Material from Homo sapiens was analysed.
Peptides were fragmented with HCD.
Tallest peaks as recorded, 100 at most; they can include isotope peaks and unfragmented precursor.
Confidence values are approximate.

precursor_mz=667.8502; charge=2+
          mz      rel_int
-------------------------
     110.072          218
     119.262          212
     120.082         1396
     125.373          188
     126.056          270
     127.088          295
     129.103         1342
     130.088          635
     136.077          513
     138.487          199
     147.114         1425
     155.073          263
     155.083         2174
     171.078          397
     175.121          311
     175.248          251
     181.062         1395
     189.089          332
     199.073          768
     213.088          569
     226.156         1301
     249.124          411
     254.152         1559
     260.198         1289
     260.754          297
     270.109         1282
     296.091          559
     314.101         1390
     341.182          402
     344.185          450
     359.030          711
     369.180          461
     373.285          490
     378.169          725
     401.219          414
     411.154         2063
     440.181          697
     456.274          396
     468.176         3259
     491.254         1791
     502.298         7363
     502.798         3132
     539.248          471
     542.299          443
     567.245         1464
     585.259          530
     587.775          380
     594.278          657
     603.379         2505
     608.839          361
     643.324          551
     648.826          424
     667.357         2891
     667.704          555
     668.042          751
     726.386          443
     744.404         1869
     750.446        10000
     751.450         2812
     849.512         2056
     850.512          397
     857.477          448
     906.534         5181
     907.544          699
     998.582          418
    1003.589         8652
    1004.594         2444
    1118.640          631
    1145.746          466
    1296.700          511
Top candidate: ESDPGVFTELIK
Confidence: 99%
Competing matches: none
Elemental formula: C60H95N13O21 | Mass error: +7.0 ppm | Intensity explained: 77% | Bond coverage: 8 of 11 | Organism: Homo sapiens | Order not fixed by the main ion series: E1-D3, T8-E9
Peak labels: 750.446: y6 | 1003.589: y9 | 502.298: y9^2+ | 906.534: y8 | 468.176: b5-H2O | 502.798: y9^2+ isotope | 751.450: y6 isotope | 603.379: y5 | 1004.594: y9 isotope | 155.083: PG internal | 411.154: b4-H2O | 849.512: y7 | 491.254: FTEL internal | 254.152: PGV internal | 567.245: b6-H2O | 147.114: y1 | 120.082: imm F | 314.101: b3-H2O | 129.103: y1-H2O | 260.198: y2 | 270.109: DPG internal | 199.073: b2-H2O | 378.169: FTE internal | 907.544: y8 isotope | 130.088: y1-NH3 | 213.088: DP internal | 585.259: b6 | 373.285: y3 | 369.180: DPGV internal | 344.185: TEL internal | 401.219: PGVF internal | 249.124: FT internal | 850.512: y7 isotope | 189.089: a2 | 127.088: PG-CO internal